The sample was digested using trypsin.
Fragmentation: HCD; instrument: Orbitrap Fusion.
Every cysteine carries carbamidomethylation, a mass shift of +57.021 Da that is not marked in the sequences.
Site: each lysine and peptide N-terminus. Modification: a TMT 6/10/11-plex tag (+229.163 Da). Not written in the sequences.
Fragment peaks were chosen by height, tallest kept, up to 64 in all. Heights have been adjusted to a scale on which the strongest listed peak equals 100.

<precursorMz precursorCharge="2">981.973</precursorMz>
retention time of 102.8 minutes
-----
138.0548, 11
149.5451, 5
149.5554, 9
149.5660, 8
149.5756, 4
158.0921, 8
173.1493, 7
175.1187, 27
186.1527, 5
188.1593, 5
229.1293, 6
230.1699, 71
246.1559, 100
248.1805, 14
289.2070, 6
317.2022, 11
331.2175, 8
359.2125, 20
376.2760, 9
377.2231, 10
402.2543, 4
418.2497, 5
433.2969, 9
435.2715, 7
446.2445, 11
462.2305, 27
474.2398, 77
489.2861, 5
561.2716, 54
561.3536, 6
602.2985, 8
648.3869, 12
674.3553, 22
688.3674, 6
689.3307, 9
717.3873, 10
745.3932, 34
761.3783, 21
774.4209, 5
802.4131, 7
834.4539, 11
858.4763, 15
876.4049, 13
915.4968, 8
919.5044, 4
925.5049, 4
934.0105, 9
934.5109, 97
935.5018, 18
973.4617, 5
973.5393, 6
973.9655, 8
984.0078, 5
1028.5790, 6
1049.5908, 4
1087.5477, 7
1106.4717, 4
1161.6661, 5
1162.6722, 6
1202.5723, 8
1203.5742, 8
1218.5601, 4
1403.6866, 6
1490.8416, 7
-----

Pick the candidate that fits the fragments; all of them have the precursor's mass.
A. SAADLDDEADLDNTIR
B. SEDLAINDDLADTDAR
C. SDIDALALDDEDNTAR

B fits best. For the b and y ions, the match counts are 3 for A, 14 for B and 5 for C.

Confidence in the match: 99%
Fragment annotation: 158.0921 y1-NH3 | 175.1187 y1 | 229.1293 y2-NH3 | 230.1699 intact tag | 246.1559 y2 | 289.2070 a1 | 317.2022 b1 | 418.2497 a2 | 446.2445 b2 | 462.2305 y4 | 561.2716 b3 | 674.3553 b4 | 745.3932 b5 | 761.3783 y7 | 858.4763 b6 | 876.4049 y8 | 973.4617 precursor-NH3^2 | 973.9655 precursor-NH3^2 isotope | 1087.5477 b8 | 1202.5723 b9 | 1203.5742 b9 isotope | 1218.5601 y11